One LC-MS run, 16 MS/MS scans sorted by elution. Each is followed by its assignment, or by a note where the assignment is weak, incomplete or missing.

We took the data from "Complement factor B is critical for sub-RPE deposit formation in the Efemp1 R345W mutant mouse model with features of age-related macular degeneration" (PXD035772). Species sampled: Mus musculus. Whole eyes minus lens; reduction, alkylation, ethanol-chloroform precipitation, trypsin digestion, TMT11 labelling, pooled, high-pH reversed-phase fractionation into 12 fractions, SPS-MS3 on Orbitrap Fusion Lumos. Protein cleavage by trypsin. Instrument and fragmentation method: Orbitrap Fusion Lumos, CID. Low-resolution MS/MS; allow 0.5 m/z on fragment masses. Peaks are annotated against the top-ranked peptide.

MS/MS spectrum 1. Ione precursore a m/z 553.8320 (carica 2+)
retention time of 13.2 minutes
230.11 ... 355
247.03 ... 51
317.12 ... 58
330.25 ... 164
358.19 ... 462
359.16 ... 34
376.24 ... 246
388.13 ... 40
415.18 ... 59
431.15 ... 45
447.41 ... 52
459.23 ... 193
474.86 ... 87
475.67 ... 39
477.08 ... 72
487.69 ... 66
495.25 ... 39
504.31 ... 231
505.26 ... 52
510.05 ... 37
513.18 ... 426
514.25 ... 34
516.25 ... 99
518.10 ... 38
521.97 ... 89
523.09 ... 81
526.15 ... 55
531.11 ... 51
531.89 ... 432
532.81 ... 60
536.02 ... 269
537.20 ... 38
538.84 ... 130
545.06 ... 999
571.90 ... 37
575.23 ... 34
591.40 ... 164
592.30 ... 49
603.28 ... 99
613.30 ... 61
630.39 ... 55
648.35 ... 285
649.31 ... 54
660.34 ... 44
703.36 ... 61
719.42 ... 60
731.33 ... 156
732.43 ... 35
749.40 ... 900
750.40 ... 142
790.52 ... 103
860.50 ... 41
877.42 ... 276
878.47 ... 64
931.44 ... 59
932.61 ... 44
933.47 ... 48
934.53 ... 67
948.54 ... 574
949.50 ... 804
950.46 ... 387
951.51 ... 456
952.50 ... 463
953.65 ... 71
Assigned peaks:
y1 +K(+229.16)	376.24
y2 +A	447.41
y3 +G	504.31
y4 +S	591.40
y5 +G	648.35
y6 +T	749.40
b1 +(+229.16)-Q	358.19
b2 +T	459.23
b3 +G	516.25
b4 +S	603.28
b5 +G	660.34
b6 +A	731.33
y5-H2O	630.39
a1	330.25
a2	431.15
a6	703.36
precursor-H2O++	545.06
y3 isotope	505.26
y4 isotope	592.30
y5 isotope	649.31
y6 isotope	750.40
Best match: (+229.16)-QTGSGAK(+229.16) (confident, 99%)
Mass error: -0.2 ppm; Bonds covered: 6 of 6; Species: Mus musculus

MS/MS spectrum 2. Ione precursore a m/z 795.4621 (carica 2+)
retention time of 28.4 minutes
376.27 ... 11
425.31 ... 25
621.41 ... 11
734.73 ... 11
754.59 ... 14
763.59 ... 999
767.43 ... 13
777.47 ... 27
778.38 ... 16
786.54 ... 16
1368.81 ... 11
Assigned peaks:
y1 +K(+229.16)	376.27
Best match: (+229.16)-K(+229.16)YTM(+15.99)SEK(+229.16) (possible, 60%) / none of these (possible, 40%)

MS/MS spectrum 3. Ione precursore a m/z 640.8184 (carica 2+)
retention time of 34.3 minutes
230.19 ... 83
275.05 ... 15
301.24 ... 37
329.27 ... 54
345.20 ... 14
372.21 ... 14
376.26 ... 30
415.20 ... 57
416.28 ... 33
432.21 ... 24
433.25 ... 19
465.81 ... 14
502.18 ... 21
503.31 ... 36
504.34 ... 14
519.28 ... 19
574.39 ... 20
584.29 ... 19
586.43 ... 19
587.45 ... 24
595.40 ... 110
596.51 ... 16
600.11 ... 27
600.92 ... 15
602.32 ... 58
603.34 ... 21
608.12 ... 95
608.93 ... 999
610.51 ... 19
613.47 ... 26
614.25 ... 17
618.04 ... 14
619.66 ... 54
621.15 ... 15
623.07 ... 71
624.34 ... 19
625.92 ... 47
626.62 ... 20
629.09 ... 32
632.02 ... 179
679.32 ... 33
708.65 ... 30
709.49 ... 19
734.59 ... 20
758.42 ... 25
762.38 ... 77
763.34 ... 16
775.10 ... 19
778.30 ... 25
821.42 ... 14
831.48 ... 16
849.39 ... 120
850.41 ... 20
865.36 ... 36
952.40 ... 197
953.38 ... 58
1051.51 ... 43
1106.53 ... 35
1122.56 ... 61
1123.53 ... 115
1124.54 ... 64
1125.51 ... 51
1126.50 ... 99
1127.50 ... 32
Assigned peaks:
y3 +PC(+57.02)R	432.21
y5 +C(+57.02)S	679.32
y6 +V	778.30
y7 +S	865.36
y8 +S	952.40
b1 +(+229.16)-V	329.27
b2 +S	416.28
b3 +S	503.31
b4 +V	602.32
b5 +C(+57.02)	762.38
b6 +S	849.39
b8 +PC(+57.02)	1106.53
y3-NH3	415.20
y4-NH3	502.18
a1	301.24
precursor-H2O++	632.02
b3 isotope	504.34
b4 isotope	603.34
b5 isotope	763.34
b6 isotope	850.41
y8 isotope	953.38
Best match: (+229.16)-VSSVC(+57.02)SPC(+57.02)R (confident, 99%)
Mass error: +0.5 ppm; Bonds covered: 7 of 8; Species: Mus musculus

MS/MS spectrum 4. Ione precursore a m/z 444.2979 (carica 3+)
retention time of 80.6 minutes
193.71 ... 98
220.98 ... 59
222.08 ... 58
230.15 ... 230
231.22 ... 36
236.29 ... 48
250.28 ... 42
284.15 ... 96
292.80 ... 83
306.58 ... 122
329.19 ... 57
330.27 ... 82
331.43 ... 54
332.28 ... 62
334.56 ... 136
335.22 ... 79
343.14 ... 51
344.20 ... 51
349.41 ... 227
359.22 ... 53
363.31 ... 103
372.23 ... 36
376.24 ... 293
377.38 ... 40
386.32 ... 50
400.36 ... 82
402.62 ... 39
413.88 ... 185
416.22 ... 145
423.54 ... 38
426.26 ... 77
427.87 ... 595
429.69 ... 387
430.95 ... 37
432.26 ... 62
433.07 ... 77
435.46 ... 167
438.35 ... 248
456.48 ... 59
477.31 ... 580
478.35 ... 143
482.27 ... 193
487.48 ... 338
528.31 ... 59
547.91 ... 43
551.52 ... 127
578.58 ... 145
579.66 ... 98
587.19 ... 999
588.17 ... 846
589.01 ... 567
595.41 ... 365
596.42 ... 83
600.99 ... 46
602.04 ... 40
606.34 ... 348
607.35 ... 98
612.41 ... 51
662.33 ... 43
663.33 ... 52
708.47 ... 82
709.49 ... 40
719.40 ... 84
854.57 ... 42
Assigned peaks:
y1 +K(+229.16)	376.24
y2 +T	477.31
y3 +E	606.34
y4 +I	719.40
b1 +(+229.16)-R	386.32
b1++	193.71
b3 +II	612.41
b4++ +I	363.31
b5 +E	854.57
b5++	427.87
y1-NH3	359.22
b2-NH3	482.27
b3-NH3	595.41
precursor-H2O+++	438.35
y1 isotope	377.38
b3-NH3 isotope	596.42
y3 isotope	607.35
Best match: (+229.16)-RIIIETK(+229.16) (confident, 99%)
Mass error: -2.3 ppm; Bonds covered: 5 of 6; Species: Mus musculus

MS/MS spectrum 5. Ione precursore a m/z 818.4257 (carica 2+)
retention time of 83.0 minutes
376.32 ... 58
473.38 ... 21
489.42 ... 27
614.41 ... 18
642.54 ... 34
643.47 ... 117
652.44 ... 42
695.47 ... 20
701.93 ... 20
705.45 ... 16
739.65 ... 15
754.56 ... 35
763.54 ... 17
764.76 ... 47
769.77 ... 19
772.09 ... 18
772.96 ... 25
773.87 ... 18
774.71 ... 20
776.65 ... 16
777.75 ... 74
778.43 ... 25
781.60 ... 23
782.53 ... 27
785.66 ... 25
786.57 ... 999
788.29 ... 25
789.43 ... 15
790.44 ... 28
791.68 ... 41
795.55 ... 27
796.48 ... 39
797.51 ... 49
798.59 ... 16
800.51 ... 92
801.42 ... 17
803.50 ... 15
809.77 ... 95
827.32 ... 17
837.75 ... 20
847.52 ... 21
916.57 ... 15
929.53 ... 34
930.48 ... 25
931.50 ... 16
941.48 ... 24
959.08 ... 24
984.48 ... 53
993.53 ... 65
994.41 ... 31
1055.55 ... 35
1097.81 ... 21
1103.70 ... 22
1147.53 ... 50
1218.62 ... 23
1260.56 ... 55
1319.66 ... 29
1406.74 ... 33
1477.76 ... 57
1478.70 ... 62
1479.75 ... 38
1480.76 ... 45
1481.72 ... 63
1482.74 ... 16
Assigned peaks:
y1 +K(+229.16)	376.32
y2 +I	489.42
y3 +Y	652.44
y4 +E	781.60
y5 +C(+57.02)	941.48
y6 +N	1055.55
y7 +Y	1218.62
y8 +T	1319.66
b4	695.47
b6 +C(+57.02)E	984.48
b7 +Y	1147.53
b8 +I	1260.56
precursor-H2O++	809.77
Best match: (+229.16)-STYNC(+57.02)EYIK(+229.16) (probable, 90%)
Mass error: -0.7 ppm; Bonds covered: 8 of 8; Species: Mus musculus

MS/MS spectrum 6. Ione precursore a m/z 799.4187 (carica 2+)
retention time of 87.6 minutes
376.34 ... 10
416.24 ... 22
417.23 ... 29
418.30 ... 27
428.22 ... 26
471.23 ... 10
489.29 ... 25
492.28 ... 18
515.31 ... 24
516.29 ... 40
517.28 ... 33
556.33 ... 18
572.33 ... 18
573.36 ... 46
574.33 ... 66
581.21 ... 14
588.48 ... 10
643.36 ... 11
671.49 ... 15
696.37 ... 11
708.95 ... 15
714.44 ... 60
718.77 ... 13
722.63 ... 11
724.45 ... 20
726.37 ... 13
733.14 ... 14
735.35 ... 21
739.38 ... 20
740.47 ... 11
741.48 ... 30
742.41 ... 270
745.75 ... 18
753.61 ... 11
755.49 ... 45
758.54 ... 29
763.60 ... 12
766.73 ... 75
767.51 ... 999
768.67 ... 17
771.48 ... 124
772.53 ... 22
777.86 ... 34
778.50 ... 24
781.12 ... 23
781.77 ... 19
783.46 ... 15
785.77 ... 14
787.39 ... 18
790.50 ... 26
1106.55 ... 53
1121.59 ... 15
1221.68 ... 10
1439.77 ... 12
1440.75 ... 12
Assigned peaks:
y2 +LK(+229.16)	489.29
y4 +C(+57.02)E	778.50
y7 +SQI	1106.55
precursor-H2O++	790.50
Best match: (+229.16)-M(+15.99)DSQIC(+57.02)ELK(+229.16) (probable, 90%)
Mass error: -1.8 ppm; Bonds covered: 3 of 8; Species: Mus musculus

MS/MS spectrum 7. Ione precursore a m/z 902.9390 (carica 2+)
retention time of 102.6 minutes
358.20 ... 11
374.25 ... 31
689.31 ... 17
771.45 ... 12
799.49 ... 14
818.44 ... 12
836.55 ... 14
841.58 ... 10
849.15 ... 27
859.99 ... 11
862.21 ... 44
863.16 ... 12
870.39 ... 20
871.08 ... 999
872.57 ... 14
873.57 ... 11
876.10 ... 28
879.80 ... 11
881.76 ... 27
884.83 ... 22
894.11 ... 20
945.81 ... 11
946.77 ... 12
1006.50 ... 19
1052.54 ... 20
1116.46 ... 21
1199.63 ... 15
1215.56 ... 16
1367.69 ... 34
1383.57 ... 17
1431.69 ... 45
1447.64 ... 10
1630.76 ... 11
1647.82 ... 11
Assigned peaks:
y3 +AQR	374.25
b7	1116.46
b10 +VTD	1431.69
b12 +AQ	1630.76
precursor-H2O++	894.11
Best match: (+229.16)-QTM(+15.99)FYAEVTDAQR (confident, 99%)
Mass error: -1.7 ppm; Bonds covered: 3 of 12; Species: Mus musculus

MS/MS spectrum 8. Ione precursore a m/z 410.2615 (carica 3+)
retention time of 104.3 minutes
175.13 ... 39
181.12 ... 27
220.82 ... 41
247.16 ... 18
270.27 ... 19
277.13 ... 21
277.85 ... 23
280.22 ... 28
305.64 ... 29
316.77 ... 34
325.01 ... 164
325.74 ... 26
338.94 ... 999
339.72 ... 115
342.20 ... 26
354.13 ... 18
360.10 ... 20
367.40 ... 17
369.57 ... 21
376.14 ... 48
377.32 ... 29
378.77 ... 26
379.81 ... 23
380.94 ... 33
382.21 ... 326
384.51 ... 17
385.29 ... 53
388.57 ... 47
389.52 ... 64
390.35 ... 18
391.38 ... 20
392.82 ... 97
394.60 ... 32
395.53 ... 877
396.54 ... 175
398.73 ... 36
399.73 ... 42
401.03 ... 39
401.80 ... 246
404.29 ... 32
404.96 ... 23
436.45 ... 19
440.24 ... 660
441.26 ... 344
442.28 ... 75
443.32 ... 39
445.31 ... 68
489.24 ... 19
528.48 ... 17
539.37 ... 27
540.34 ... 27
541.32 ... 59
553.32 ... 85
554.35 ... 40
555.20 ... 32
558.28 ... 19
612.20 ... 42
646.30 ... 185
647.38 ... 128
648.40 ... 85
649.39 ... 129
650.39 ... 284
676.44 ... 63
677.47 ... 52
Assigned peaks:
y1 +R	175.13
y4 +PAP	440.24
y5 +L	553.32
b3 +(+229.16)-VIP	539.37
b4 +H	676.44
b4++	338.94
b5++ +L	395.53
y5 isotope	554.35
Best match: (+229.16)-VIPHLPAPR (probable, 85%) / none of these (unlikely, 15%)
Mass error: -2.3 ppm; Bonds covered: 4 of 8; Species: Mus musculus

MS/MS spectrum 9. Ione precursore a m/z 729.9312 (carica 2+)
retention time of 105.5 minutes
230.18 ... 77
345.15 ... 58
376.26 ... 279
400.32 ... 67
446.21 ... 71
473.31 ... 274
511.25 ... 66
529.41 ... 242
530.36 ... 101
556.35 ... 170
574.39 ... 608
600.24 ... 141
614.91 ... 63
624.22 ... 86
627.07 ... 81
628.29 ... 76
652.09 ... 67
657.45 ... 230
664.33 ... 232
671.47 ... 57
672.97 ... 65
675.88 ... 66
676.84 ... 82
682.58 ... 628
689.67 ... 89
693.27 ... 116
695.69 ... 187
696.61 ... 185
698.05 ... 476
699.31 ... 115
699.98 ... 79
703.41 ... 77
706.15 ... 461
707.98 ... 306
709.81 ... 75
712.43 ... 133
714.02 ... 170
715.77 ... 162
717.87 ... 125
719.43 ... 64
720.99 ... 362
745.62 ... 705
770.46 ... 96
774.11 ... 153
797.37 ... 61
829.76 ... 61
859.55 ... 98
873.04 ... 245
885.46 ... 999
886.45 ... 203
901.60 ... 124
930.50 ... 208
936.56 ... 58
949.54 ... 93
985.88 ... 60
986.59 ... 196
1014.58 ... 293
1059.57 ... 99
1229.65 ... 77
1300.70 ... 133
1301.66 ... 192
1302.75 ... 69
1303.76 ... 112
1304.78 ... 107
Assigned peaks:
y1 +K(+229.16)	376.26
y2 +P	473.31
y3 +T	574.39
y6 +GLD	859.55
y7 +A	930.50
y8 +E	1059.57
b2 +(+229.16)-GL	400.32
b3 +E	529.41
b4 +A	600.24
b5 +G	657.45
b6 +L	770.46
b7 +D	885.46
b8 +T	986.59
y3-H2O	556.35
y4-H2O	671.47
b3-H2O	511.25
precursor-H2O++	720.99
b3 isotope	530.36
b7 isotope	886.45
Best match: (+229.16)-GLEAGLDTPK(+229.16) (confident, 99%)
Mass error: -1.2 ppm; Bonds covered: 8 of 9; Species: Mus musculus

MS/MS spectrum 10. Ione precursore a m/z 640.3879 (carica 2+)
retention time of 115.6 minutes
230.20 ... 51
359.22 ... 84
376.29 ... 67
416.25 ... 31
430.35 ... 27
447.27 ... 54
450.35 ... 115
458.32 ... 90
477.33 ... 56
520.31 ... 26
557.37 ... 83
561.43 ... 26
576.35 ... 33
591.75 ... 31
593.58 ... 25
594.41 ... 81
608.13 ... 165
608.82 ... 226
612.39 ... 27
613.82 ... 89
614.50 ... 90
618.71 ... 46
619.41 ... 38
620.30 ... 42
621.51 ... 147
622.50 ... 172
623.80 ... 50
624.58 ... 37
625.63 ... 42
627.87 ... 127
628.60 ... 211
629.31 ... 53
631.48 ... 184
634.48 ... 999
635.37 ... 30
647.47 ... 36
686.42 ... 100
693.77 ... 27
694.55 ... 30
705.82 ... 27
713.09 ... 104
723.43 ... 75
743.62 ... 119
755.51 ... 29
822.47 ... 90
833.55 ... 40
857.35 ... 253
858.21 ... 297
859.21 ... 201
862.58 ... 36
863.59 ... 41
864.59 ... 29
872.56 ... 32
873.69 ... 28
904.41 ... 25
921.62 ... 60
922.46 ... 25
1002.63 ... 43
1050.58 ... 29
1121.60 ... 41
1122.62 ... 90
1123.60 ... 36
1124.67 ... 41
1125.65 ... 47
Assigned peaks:
y1 +K(+229.16)	376.29
y2 +A	447.27
y3 +F	594.41
y4 +E	723.43
y5 +V	822.47
y6 +V	921.62
b1 +(+229.16)-E	359.22
b2 +V	458.32
b3 +V	557.37
b4 +E	686.42
b5 +F	833.55
y3-H2O	576.35
precursor-H2O++	631.48
y6 isotope	922.46
Best match: (+229.16)-EVVEFAK(+229.16) (probable, 90%)
Mass error: +1.8 ppm; Bonds covered: 6 of 6

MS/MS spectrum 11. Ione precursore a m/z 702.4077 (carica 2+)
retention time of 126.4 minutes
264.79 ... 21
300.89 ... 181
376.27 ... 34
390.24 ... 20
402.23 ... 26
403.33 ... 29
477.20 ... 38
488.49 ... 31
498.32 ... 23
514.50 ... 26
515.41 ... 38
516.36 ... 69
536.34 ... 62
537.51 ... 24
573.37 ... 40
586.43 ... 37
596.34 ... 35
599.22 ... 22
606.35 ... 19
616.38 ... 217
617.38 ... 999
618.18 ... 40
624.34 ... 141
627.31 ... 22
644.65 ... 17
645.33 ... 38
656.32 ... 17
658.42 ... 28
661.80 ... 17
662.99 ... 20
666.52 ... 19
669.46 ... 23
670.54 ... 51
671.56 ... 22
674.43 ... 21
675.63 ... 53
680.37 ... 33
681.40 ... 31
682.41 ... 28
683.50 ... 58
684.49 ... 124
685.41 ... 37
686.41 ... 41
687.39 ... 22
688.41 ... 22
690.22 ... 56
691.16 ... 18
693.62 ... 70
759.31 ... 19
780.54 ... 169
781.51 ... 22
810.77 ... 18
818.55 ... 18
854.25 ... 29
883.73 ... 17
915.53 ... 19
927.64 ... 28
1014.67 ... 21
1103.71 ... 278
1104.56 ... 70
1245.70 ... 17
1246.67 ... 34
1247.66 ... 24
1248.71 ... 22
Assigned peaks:
y1 +K(+229.16)	376.27
y3 +PL	586.43
y4 +P	683.50
y5 +P	780.54
y6 +F	927.64
y7 +S	1014.67
b1 +(+229.16)-C(+57.02)	390.24
b2 +S	477.20
b3 +F	624.34
b6 +PPP	915.53
b3-H2O	606.35
a3	596.34
y5 isotope	781.51
Best match: (+229.16)-C(+57.02)SFPPPLK(+229.16) (probable, 90%)
Mass error: -2.8 ppm; Bonds covered: 7 of 7; Species: Mus musculus

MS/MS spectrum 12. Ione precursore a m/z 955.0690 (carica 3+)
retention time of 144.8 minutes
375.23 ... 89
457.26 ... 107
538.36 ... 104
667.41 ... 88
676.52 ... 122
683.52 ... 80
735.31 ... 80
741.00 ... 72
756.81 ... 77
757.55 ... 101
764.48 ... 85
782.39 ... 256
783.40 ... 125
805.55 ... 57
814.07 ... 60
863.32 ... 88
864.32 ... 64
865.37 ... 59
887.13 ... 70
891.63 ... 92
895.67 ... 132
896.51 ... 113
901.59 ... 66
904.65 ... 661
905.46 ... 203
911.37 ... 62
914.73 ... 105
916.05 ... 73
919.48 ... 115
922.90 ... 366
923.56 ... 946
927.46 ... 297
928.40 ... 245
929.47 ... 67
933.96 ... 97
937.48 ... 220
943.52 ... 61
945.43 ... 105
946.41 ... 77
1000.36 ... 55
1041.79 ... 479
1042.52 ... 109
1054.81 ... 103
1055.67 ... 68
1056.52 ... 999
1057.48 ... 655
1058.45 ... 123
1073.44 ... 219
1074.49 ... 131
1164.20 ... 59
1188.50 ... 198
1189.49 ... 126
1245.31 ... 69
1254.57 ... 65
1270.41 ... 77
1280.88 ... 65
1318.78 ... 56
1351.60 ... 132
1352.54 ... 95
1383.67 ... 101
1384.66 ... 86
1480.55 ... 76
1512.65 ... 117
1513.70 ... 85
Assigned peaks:
y3 +AER	375.23
y4 +Y	538.36
y5 +E	667.41
y6 +D	782.39
y7 +Y	945.43
y8 +Q	1073.44
y9 +D	1188.50
y10 +Y	1351.60
y10++	676.52
y11 +E	1480.55
y11++	741.00
y12++ +E	805.55
y14++ +PT	904.65
b4	764.48
b5 +Y	927.46
b6 +E	1056.52
b8 +PT	1254.57
b9 +E	1383.67
b10 +E	1512.65
b10++	756.81
b14++	1041.79
b17++ +DEY	1245.31
b12-H2O++	887.13
y6 isotope	783.40
y7 isotope	946.41
b6 isotope	1057.48
y8 isotope	1074.49
y9 isotope	1189.49
y10 isotope	1352.54
b9 isotope	1384.66
b10 isotope	1513.70
Best match: (+229.16)-EFEEYEPTEEYDQYDEYAER (confident, 99%)
Mass error: -0.7 ppm; Bonds covered: 13 of 19; Species: Mus musculus

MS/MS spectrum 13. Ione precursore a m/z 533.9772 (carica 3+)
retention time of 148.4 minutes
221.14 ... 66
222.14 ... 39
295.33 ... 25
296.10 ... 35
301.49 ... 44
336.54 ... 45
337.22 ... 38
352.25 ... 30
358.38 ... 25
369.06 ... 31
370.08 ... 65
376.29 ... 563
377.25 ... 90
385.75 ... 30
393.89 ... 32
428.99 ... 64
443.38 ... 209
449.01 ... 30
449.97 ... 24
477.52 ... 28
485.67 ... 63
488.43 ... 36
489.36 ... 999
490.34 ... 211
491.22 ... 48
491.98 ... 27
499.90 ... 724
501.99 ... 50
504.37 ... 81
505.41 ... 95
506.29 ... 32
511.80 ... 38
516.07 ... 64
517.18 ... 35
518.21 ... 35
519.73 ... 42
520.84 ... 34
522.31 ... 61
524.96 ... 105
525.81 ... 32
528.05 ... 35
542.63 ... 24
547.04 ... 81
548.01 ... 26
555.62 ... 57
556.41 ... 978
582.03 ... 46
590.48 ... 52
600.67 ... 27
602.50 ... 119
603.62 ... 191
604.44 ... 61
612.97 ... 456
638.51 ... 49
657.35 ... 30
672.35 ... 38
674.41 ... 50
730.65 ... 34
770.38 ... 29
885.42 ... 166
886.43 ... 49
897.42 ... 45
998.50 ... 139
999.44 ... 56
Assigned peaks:
y1 +K(+229.16)	376.29
y2 +I	489.36
y3 +I	602.50
b2 +(+229.16)-DC(+57.02)	505.41
b5 +PPA	770.38
b5++	385.75
b6 +D	885.42
b6++	443.38
b7 +L	998.50
b8++ +I	556.41
b9++ +I	612.97
b7++ or y7++	499.90
y1 isotope	377.25
y2 isotope	490.34
b2 isotope	506.29
b6 isotope	886.43
b7 isotope	999.44
Best match: (+229.16)-DC(+57.02)PPADLIIK(+229.16) (confident, 99%)
Mass error: -0.6 ppm; Bonds covered: 6 of 9; Species: Mus musculus

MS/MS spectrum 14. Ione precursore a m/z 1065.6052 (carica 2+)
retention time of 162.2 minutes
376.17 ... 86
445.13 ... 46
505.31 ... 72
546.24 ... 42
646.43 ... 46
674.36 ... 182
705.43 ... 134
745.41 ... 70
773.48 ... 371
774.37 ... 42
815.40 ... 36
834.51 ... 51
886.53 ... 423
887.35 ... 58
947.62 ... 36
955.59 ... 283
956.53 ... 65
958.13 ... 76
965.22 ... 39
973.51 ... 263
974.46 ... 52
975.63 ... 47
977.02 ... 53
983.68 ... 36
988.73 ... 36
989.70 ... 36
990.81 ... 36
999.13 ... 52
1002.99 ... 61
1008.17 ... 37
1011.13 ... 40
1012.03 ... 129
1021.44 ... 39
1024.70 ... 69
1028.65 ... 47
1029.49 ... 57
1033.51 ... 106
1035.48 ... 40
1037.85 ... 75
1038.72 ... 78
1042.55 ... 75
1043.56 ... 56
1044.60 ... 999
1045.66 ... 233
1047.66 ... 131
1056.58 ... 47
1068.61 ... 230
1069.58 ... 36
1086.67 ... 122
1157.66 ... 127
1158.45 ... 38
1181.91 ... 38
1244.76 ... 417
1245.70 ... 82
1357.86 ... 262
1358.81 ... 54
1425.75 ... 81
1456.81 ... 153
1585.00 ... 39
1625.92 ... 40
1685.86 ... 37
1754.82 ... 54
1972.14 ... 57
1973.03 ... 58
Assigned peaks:
y1 +K(+229.16)	376.17
y2 +E	505.31
y4 +AE	705.43
y5 +E	834.51
y6 +L	947.62
y7 +P	1044.60
y8 +I	1157.66
y9 +S	1244.76
y10 +I	1357.86
y11 +V	1456.81
y12 +Q	1585.00
y13 +T	1685.86
b2 +(+229.16)-SQ	445.13
b3 +T	546.24
b4 +Q	674.36
b5 +V	773.48
b6 +I	886.53
b7 +S	973.51
b8 +I	1086.67
b11 +PLE	1425.75
b13 +AE	1625.92
b14 +E	1754.82
b7-H2O	955.59
b8-H2O	1068.61
a4	646.43
a5	745.41
precursor-H2O++	1056.58
b5 isotope	774.37
b6 isotope	887.35
b7 isotope	974.46
y7 isotope	1045.66
y9 isotope	1245.70
y10 isotope	1358.81
Best match: (+229.16)-SQTQVISIPLEAEEK(+229.16) (confident, 99%)
Mass error: -1.3 ppm; Bonds covered: 12 of 14; Species: Mus musculus

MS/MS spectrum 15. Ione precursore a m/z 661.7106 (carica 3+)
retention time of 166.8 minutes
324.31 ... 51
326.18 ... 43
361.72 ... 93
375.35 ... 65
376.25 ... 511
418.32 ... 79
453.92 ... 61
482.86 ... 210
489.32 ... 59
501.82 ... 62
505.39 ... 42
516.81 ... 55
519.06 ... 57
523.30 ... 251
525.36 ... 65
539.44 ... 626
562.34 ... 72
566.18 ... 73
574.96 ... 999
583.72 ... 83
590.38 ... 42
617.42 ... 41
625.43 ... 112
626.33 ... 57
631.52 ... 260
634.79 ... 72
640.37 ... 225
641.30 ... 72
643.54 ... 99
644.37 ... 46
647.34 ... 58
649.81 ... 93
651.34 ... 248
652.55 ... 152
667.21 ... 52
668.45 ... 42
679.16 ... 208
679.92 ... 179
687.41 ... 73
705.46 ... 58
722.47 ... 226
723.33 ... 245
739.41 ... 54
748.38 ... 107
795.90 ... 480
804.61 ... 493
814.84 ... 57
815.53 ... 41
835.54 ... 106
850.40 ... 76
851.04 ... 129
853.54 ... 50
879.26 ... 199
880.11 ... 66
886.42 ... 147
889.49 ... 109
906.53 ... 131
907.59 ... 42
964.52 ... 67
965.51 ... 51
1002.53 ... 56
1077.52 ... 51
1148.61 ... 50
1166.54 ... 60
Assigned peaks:
y1 +K(+229.16)	376.25
y2 +M(+15.99)	523.30
y3 +Q	651.34
y3++	326.18
y4 +A	722.47
y4++	361.72
y5 +L	835.54
y5++	418.32
y6 +A	906.53
y6++	453.92
b5	850.40
b6 +N	964.52
b6++	482.86
b7 +I	1077.52
b7++	539.44
b8 +A	1148.61
b8++	574.96
b9++ +L	631.52
b12++ +AQM(+15.99)	804.61
y2-H2O	505.39
y4-NH3	705.46
y6-NH3	889.49
y6 isotope	907.59
b6 isotope	965.51
Best match: (+229.16)-M(+15.99)VFINNIALAQM(+15.99)K(+229.16) (confident, 99%)
Mass error: +0.1 ppm; Bonds covered: 8 of 12; Species: Mus musculus

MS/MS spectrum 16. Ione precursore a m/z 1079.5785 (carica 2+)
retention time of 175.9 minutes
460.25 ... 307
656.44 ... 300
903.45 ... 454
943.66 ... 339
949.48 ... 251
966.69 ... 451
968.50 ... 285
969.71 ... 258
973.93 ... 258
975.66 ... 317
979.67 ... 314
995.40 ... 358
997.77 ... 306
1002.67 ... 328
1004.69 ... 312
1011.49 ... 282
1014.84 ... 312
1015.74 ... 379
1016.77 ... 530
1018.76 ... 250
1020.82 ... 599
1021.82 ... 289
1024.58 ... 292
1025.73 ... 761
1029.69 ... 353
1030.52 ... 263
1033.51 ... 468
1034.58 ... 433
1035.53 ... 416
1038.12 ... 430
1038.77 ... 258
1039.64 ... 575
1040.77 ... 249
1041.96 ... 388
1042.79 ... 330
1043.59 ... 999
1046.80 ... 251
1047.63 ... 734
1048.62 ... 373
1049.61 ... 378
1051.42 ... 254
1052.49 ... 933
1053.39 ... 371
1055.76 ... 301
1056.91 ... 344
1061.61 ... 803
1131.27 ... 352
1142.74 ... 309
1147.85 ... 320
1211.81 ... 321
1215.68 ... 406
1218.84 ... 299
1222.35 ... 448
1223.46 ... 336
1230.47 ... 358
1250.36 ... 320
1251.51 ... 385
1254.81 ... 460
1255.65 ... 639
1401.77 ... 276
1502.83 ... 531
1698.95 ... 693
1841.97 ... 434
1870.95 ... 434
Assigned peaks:
y4	460.25
y8	903.45
y11 +QAI	1215.68
y13 +SV	1401.77
y14 +T	1502.83
y17 +PLE	1841.97
b4	656.44
b7 +TSV	943.66
b9 +QA	1142.74
b10 +I	1255.65
b14	1698.95
b16 +GD	1870.95
a8	1043.59
Best match: (+229.16)-SPLETSVQAISLQDGDLR (probable, 90%)
Mass error: -2.6 ppm; Bonds covered: 8 of 17; Species: Mus musculus